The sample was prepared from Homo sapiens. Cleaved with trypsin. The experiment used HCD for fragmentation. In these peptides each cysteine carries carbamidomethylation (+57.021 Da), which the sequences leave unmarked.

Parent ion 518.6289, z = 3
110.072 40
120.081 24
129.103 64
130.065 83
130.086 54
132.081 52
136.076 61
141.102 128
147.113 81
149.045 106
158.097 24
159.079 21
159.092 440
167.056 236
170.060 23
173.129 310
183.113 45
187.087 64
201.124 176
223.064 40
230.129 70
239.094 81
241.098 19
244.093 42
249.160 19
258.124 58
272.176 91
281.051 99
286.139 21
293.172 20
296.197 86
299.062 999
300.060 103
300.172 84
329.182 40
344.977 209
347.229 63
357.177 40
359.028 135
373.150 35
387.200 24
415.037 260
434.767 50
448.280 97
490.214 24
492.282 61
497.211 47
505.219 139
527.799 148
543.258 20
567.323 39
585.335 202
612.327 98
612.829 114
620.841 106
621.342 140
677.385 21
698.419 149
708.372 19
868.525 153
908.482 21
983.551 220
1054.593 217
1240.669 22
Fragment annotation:
y1 +K 147.113
y3 +SL 347.229
y4 +T 448.280
y5 +H 585.335
y5 2+ 293.172
y6 +I 698.419
y8 +GL 868.525
y8 2+ 434.767
y9 +D 983.551
y9 2+ 492.282
y10 +A 1054.593
y10 2+ 527.799
y11 +W 1240.669
y11 2+ 620.841
y12 2+ +L 677.385
b2 +LS 201.124
y1-H2O 129.103
y1-NH3 130.086
y5-H2O 567.323
y11-NH3 2+ 612.327
b2-H2O 183.113
b3-H2O 296.197
a2 173.129
internal-WA-CO 230.129
internal-ADG 244.093
internal-WA 258.124
internal-LW-CO 272.176
internal-DGL 286.139
internal-LW 300.172
internal-ADGL 357.177
internal-WAD 373.150
internal-SLW 387.200
H immonium 110.072
W immonium 159.092
y11-NH3 2+ iso1 612.829
y11 2+ iso1 621.342
Best candidate: LSLWADGLIHTSLK [0.99]
Modified residues: none; Molecular formula: C72H116N18O20; Calculated monoisotopic mass: 1552.8613 Da; Share of listed intensity explained: 54%; Bonds covered: 10 of 13; Protein match: Phosphatidylinositol-3,5-bisphosphate 3-phosphatase MTMR14 (MTMR14, Q8NCE2); Location: 346-359; Species: Homo sapiens; Observed mass: 1552.865 Da; Residues whose order the peaks leave open: L1-S2, G7-L8, S12-L13